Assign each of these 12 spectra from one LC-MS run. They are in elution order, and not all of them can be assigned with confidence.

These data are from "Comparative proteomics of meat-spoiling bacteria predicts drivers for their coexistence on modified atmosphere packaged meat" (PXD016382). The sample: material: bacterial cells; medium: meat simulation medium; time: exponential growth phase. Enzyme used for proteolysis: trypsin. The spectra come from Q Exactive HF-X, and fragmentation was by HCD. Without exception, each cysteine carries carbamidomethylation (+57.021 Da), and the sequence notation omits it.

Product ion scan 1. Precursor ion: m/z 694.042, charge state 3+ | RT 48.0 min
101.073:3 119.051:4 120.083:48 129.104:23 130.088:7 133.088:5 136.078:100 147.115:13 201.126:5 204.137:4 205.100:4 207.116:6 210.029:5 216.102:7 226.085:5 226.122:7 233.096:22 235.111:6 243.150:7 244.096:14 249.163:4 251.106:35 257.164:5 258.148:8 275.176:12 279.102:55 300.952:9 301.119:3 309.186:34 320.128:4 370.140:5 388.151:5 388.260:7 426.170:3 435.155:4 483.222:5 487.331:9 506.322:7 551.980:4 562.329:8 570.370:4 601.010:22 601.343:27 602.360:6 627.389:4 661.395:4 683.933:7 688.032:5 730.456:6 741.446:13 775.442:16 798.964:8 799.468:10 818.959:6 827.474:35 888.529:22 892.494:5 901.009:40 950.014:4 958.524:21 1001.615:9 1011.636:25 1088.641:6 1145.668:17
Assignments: 147.115 y1 +K; 275.176 y2 +Q; 388.260 y3 +L; 487.331 y4 +V; 602.360 y5 +D; 730.456 y6 +K; 1011.636 y9 +PAI; 506.322 y9^2; 570.370 y10^2 +K; 627.389 y11^2 +N; 683.933 y12^2 +L; 741.446 y13^2 +D; 798.964 y14^2 +D; 827.474 y15^2 +G; 901.009 y16^2 +F; 601.010 y16^3; 958.524 y17^2 +D; 279.102 b2 +YD; 426.170 b3 +F; 129.104 y1-H2O; 130.088 y1-NH3; 257.164 y2-H2O; 258.148 y2-NH3; 818.959 y15-NH3^2; 892.494 y16-NH3^2; 950.014 y17-NH3^2; 251.106 a2; 688.032 parent-NH3^3; 205.100 FG internal; 243.150 NK internal; 320.128 DFG internal; 435.155 DFGD internal; 101.073 imm(Q); 120.083 imm(F); 136.078 imm(Y); 601.343 y16^3 M+1; 799.468 y14^2 M+1
First choice: YDFGDDLNKPAIKDVLQK as its M+1 isotope - 99%
Formula: C94H147N23O30

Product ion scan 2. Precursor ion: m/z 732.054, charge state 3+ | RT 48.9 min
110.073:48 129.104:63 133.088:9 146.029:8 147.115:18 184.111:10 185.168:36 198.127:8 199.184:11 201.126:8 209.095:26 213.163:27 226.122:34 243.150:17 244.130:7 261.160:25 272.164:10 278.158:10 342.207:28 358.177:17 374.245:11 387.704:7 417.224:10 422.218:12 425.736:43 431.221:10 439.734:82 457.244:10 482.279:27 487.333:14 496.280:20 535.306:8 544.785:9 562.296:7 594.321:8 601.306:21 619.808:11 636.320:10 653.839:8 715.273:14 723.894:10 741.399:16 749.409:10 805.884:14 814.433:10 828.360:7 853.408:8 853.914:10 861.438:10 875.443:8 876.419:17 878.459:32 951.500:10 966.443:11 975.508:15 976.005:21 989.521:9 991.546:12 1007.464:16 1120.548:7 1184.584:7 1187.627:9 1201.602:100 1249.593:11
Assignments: 147.115 y1 +K; 261.160 y2 +N; 374.245 y3 +L; 487.333 y4 +I; 989.521 y8; 1201.602 y10 +PD; 601.306 y10^2; 975.508 y17^2; 243.150 b2 +NK; 358.177 b3 +D; 457.244 b4 +V; 741.399 b7 +IGN; 878.459 b8 +H; 439.734 b8^2; 991.546 b9 +I; 496.280 b9^2; 853.408 b15^2; 129.104 y1-H2O; 244.130 y2-NH3; 1184.584 y10-NH3; 226.122 b2-NH3; 861.438 b8-NH3; 431.221 b8-NH3^2; 185.168 VI-CO internal; 213.163 VI internal; 342.207 DIL internal; 422.218 IGNH internal; 110.073 imm(H); 853.914 b15^2 M+1; 976.005 y17^2 M+1
First choice: NKDVIGNHIPDNSWDILNK as its M+2 isotope - 99%
Formula: C96H150N28O31

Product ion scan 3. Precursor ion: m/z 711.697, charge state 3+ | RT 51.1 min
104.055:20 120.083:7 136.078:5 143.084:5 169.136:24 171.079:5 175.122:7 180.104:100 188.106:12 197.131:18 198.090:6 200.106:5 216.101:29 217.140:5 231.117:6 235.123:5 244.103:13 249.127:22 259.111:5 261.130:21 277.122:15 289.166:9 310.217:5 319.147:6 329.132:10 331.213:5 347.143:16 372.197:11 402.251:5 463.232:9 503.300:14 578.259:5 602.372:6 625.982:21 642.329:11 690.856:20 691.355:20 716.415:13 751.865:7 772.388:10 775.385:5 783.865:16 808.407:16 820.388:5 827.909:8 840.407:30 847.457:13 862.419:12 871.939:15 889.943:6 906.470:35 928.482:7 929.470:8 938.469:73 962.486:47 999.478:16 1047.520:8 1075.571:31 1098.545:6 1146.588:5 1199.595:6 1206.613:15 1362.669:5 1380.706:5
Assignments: 175.122 y1 +R; 463.232 y5; 578.259 y6 +D; 820.388 y8 +EL; 1047.520 y10 +NI; 1146.588 y11 +V; 642.329 y12^2 +H; 1380.706 y13 +P; 690.856 y13^2; 772.388 y14^2 +Y; 871.939 y16^2 +AQ; 928.482 y17^2 +I; 277.122 b2 +EF; 1199.595 b10; 827.909 y15-NH3^2; 259.111 b2-H2O; 372.197 b3-H2O; 249.127 a2; 120.083 imm(F); 136.078 imm(Y); 691.355 y13^2 M+1
First choice: EFIAQYPHVNIELDSGGSR as its M+1 isotope - 99%
Formula: C94H142N26O31

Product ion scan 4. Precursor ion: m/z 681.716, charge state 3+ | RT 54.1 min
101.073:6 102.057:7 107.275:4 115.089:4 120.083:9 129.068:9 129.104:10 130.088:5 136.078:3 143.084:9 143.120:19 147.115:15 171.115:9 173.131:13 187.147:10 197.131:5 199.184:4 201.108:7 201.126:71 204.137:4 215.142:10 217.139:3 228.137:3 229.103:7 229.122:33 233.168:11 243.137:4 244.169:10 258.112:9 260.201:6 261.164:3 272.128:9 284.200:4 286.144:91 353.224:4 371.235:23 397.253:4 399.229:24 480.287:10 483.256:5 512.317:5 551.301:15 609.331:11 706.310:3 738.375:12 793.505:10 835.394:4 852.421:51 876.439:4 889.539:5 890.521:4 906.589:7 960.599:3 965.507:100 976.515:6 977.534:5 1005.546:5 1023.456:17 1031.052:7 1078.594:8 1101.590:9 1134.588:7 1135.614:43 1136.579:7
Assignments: 147.115 y1 +K; 1023.456 y9; 793.505 b8; 397.253 b8^2; 906.589 b9 +L; 129.104 y1-H2O; 130.088 y1-NH3; 371.235 y3-H2O; 977.534 y18-NH3^2; 353.224 b7-NH3^2; 102.057 imm(E)
First choice: ANKVPVLALIGCENSSLEK as its M+1 isotope - 35%

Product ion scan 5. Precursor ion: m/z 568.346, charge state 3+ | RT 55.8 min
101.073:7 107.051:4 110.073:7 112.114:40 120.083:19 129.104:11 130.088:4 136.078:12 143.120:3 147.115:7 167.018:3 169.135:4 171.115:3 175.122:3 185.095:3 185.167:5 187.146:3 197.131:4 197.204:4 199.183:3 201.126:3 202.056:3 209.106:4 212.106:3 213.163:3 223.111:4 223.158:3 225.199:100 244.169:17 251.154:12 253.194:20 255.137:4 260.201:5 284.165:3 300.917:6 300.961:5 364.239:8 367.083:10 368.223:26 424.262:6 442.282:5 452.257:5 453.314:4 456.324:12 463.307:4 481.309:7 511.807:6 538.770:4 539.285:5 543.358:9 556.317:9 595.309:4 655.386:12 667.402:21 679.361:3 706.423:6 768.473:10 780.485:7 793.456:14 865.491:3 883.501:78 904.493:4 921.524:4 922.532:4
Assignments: 147.115 y1 +K; 260.201 y2 +I; 456.324 y4 +PV; 543.358 y5 +S; 706.423 y6 +Y; 793.456 y7 +S; 921.524 y8 +Q; 251.154 b2 +LH; 364.239 b3 +L; 463.307 b4 +V; 667.402 b6 +FG; 780.485 b7 +I; 129.104 y1-H2O; 130.088 y1-NH3; 904.493 y8-NH3; 452.257 y8-H2O^2; 223.158 a2; 284.165 SPV internal; 101.073 imm(Q); 110.073 imm(H); 120.083 imm(F); 136.078 imm(Y); 922.532 y8 M+1
First choice: LHLVFGIQSYSPVIK as its M+2 isotope - 90%
Formula: C82H129N19O20

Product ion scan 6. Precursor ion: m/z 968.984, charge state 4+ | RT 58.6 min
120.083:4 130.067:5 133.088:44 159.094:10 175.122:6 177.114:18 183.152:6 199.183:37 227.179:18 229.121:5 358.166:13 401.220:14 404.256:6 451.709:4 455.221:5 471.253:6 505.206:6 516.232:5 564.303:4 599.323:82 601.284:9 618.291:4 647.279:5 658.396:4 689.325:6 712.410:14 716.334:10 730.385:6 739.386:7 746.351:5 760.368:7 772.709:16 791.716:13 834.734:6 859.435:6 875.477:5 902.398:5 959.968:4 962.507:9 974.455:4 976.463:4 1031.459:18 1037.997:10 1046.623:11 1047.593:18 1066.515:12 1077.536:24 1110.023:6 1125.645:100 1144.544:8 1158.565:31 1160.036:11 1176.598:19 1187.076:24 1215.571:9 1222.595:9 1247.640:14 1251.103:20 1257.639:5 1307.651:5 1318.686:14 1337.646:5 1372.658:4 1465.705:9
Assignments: 404.256 y3 +KEK; 1037.997 y17^2; 1066.515 y18^2 +G; 1110.023 y19^2 +S; 1158.565 y20^2 +P; 772.709 y20^3; 1187.076 y21^2 +G; 791.716 y21^3; 1222.595 y22^2 +A; 1251.103 y23^2 +G; 1307.651 y24^2 +I; 1215.571 y32^3; 227.179 b2 +II; 1257.639 b10; 130.067 y2-NH3^2; 1077.536 y9-H2O; 199.183 a2; 358.166 IED internal; 455.221 PIED internal; 716.334 PIEDNF internal; 120.083 imm(F); 159.094 imm(W)
First choice: IIPIEDNFWEIGAGPSGPNTEIFYDRGEAYDKEK as its M+2 isotope - 90%
Formula: C176H256N42O57

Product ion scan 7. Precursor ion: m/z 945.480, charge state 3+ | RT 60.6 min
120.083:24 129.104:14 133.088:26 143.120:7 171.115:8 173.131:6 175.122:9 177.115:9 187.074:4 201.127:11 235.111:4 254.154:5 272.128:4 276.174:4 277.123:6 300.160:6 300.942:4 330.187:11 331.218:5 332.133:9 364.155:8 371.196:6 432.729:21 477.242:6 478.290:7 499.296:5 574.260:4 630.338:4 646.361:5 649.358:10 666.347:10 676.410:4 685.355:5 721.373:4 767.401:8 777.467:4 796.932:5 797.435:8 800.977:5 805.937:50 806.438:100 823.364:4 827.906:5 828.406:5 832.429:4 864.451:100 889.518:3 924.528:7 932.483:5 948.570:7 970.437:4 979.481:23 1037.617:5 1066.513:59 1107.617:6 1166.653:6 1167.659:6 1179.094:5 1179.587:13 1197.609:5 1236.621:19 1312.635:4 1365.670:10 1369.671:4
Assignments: 175.122 y1 +R; 331.218 y3 +GV; 478.290 y4 +F; 666.347 y6 +GM; 767.401 y7 +T; 864.451 y8 +P; 432.729 y8^2; 979.481 y9 +D; 1066.513 y10 +S; 1179.587 y11 +I; 1236.621 y12 +G; 1365.670 y13 +E; 932.483 y18^2; 1179.094 y22^2; 201.127 b2 +IS; 477.242 b4 +FE; 823.364 b7 +SCV; 970.437 b8 +F; 1197.609 b10 +KV; 1312.635 b11 +D; 1369.671 b12 +G; 827.906 b15^2 +VEG; 330.187 b3-H2O; 173.131 a2; 143.120 GI-CO internal; 171.115 GI internal; 187.074 EG internal; 235.111 SF internal; 272.128 VDG internal; 276.174 FK internal; 277.123 FE internal; 300.160 EGI internal; 364.155 SFE internal; 371.196 VDGV internal; 120.083 imm(F); 828.406 b15^2 M+1
First choice: ISFESCVFKVDGVEGISDPTGMFGVR as its M+1 isotope - 90%
Formula: C125H193N31O40S2

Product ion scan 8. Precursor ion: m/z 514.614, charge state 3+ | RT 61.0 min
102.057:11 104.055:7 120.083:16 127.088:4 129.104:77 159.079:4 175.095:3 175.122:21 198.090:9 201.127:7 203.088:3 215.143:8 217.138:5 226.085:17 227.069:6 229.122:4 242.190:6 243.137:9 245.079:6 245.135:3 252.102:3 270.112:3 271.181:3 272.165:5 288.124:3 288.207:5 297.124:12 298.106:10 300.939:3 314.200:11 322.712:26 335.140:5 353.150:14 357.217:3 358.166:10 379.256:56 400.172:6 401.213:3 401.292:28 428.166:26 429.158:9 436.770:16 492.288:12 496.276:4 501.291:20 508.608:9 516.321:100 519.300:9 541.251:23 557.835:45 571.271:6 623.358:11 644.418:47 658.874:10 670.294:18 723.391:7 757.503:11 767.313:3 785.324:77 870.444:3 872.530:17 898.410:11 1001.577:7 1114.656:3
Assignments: 175.122 y1 +R; 288.207 y2 +L; 401.292 y3 +L; 516.321 y4 +D; 644.418 y5 +K; 322.712 y5^2; 757.503 y6 +L; 379.256 y6^2; 872.530 y7 +D; 436.770 y7^2; 1001.577 y8 +E; 501.291 y8^2; 1114.656 y9 +L; 557.835 y9^2; 623.358 y10^2 +M; 658.874 y11^2 +A; 226.085 b2 +QD[Dehydrated]; 297.124 b3 +A; 428.166 b4 +M; 541.251 b5 +L; 670.294 b6 +E; 785.324 b7 +D; 898.410 b8 +L; 571.271 b10^2 +KD; 271.181 y2-NH3; 314.200 y5-NH3^2; 492.288 y8-H2O^2; 767.313 b7-H2O; 198.090 a2; 400.172 a4; 508.608 parent-H2O^3; 201.127 DL-CO internal; 203.088 AM internal; 215.143 LE-CO internal; 217.138 ML-CO internal; 227.069 ED-H2O internal; 229.122 DL internal; 242.190 LK internal; 243.137 LE internal; 245.079 ED internal; 245.135 ML internal; 357.217 DLK internal; 358.166 LED internal; 102.057 imm(E); 104.055 imm(M)
First choice: QD[Dehydrated]AMLEDLKDLLR - 85%
Formula: C66H112N18O22S

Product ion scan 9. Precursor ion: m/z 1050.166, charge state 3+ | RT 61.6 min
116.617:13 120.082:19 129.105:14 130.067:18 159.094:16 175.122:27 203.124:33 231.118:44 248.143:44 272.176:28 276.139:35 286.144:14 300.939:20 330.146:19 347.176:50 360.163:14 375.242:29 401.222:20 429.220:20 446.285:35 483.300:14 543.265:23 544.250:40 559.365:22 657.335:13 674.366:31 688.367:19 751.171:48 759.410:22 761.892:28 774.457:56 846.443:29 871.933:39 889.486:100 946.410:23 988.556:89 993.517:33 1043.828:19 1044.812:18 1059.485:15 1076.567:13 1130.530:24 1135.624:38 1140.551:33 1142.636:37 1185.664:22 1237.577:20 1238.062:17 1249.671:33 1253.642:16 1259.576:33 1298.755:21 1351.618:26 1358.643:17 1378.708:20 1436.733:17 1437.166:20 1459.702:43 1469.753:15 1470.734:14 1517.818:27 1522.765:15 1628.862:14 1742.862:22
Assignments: 175.122 y1 +R; 375.242 y3 +SI; 559.365 y5 +IA; 774.457 y7 +SQ; 889.486 y8 +D; 988.556 y9 +V; 1135.624 y10 +F; 1249.671 y11 +N; 1378.708 y12 +E; 1237.577 y21^2; 1351.618 y23^2 +DI; 276.139 b2 +QF; 347.176 b3 +A; 674.366 b6 +VDI; 330.146 b3-NH3; 429.220 b4-NH3; 543.265 b5-H2O; 544.250 b5-NH3; 657.335 b6-NH3; 248.143 a2; 1043.828 parent-H2O^3; 286.144 AVD internal; 120.082 imm(F); 159.094 imm(W)
First choice: QFAVDICGCKGDWTMENFVDSQIASIR as its M+1 isotope - 90%
Formula: C135H207N37O44S3

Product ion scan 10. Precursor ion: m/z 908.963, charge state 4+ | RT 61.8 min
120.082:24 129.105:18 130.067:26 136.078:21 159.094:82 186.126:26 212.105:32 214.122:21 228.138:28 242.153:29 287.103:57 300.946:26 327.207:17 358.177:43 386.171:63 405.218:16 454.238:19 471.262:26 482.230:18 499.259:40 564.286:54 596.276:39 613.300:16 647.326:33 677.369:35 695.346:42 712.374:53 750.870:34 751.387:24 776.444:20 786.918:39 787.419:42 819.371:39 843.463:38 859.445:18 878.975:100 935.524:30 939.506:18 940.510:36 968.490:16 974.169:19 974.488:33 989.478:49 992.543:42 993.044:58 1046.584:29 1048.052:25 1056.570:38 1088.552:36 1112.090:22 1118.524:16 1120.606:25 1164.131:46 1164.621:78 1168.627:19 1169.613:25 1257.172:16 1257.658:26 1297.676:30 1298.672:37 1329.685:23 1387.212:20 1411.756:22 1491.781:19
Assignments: 647.326 y5; 819.371 y7 +GD; 989.478 y9 +GI; 1088.552 y10 +V; 751.387 y14^2; 786.918 y15^2 +A; 843.463 y16^2 +I; 878.975 y17^2 +A; 935.524 y18^2 +I; 992.543 y19^2 +N; 1056.570 y20^2 +Q; 1120.606 y21^2 +Q; 1164.131 y22^2 +S; 1257.172 y23^2 +W; 287.103 b3 +N[Deamidated]GN; 386.171 b4 +V; 499.259 b5 +L; 613.300 b6 +N; 712.374 b7 +V; 859.445 b8 +F; 974.488 b9 +D; 1118.524 b11 +GS; 129.105 y1-H2O; 1048.052 y20-NH3^2; 1112.090 y21-NH3^2; 482.230 b5-NH3; 596.276 b6-NH3; 695.346 b7-NH3; 358.177 a4; 471.262 a5; 186.126 NV-CO internal; 214.122 NV internal; 228.138 LN internal; 242.153 IAG internal; 327.207 NVL internal; 120.082 imm(F); 136.078 imm(Y); 159.094 imm(W); 787.419 y15^2 M+1; 993.044 y19^2 M+1
First choice: N[Deamidated]GNVLNVFDGSWSQQNIAIAGDKIVGIGDYHEAK as its M+2 isotope - 75% or NGN[Deamidated]VLNVFDGSWSQQNIAIAGDKIVGIGDYHEAK as its M+2 isotope - 15%

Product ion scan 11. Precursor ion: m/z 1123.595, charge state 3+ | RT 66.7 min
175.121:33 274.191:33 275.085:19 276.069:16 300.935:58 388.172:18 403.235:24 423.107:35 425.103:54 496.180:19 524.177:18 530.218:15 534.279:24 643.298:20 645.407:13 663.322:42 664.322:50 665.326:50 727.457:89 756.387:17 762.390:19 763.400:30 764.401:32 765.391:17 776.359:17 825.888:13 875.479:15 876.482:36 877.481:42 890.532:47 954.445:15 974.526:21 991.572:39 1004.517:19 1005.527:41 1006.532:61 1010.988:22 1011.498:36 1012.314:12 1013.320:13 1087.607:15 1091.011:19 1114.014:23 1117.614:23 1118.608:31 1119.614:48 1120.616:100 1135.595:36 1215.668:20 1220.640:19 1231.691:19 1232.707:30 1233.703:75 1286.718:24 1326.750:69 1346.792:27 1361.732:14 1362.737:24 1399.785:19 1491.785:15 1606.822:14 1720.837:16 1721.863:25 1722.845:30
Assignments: 175.121 y1 +R; 727.457 y7; 890.532 y8 +Y; 991.572 y9 +T; 1120.616 y10 +E; 1233.703 y11 +I; 1346.792 y12 +L; 776.359 b14^2; 825.888 b15^2 +V; 954.445 b17^2 +EQ; 1010.988 b18^2 +L; 1011.498 b18^2 M+1
First choice: RFVSQATDDTATEEVEQLLIETYPTGLLAR as its M+2 isotope - 90%
Formula: C147H236N38O52

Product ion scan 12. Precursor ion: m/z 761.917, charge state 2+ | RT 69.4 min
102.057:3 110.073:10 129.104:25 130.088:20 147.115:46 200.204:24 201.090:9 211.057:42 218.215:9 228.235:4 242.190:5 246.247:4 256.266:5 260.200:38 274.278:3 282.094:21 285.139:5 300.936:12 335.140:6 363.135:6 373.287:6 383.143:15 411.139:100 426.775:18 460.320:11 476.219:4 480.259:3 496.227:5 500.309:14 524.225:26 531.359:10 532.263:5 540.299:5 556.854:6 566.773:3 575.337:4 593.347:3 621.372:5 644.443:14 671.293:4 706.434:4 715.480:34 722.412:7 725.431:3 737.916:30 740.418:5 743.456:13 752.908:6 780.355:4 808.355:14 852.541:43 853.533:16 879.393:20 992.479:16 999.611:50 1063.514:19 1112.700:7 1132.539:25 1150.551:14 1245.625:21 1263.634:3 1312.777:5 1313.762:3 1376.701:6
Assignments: nothing assigned
First choice: no confident match